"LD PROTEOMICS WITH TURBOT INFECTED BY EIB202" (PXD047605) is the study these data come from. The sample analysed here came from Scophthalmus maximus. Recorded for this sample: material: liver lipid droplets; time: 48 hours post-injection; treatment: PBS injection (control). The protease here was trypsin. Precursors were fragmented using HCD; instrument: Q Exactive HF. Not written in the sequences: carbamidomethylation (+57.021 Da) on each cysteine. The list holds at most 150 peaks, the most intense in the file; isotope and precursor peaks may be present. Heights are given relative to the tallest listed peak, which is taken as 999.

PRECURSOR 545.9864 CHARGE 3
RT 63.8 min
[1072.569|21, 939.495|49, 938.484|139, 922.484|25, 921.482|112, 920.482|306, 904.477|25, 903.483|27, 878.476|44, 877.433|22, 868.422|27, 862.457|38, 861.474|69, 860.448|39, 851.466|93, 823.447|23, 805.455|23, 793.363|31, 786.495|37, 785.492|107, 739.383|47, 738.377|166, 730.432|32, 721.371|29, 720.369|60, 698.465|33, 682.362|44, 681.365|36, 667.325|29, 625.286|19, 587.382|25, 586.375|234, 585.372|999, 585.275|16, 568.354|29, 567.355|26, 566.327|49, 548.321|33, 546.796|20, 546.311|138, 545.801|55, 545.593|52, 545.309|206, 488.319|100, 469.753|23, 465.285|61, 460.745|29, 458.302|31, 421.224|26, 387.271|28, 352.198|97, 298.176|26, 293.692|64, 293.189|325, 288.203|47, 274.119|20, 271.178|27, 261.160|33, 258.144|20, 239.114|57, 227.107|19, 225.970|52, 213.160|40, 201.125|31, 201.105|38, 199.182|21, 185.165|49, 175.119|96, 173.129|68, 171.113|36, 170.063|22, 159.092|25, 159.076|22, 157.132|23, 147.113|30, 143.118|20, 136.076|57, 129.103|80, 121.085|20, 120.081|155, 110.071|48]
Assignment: THLLTDGLSIPTVLR (0.99)
Mods: none
Formula: C73H126N20O22
Calculated mass: 1634.9356 Da
Explained intensity: 70%
Bond coverage: 13 of 14
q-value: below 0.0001
Measured neutral mass: 1634.937 Da
Order taken from the database: T1-H2
Interpreted peaks: y1 175.119; y2 288.203; y3 387.271; y4 488.319; y5 585.372; y5^2 293.189; y6 698.465; y7 785.492; b2 239.114; b3 352.198; b4 465.285; b5 566.327; b6 681.365; b7 738.377; b8 851.466; b9 938.484; b9^2 469.753; y2-NH3 271.178; y5-H2O 567.355; y5-NH3 568.354; b5-H2O 548.321; b7-H2O 720.369; b9-H2O 920.482; b9-H2O^2 460.745; int(GL-CO) 143.118; int(GL) 171.113; int(LS-CO) 173.129; int(VL-CO) 185.165; int(LS) 201.125; int(VL) 213.160; int(GLS) 258.144; int(SIP) 298.176; imm(H) 110.071; y5^2 iso1 293.692; y5 iso1 586.375; y5 iso2 587.382; b7-H2O iso1 721.371; b7 iso1 739.383; y7 iso1 786.495; b9-H2O iso1 921.482; b9-H2O iso2 922.484; b9 iso1 939.495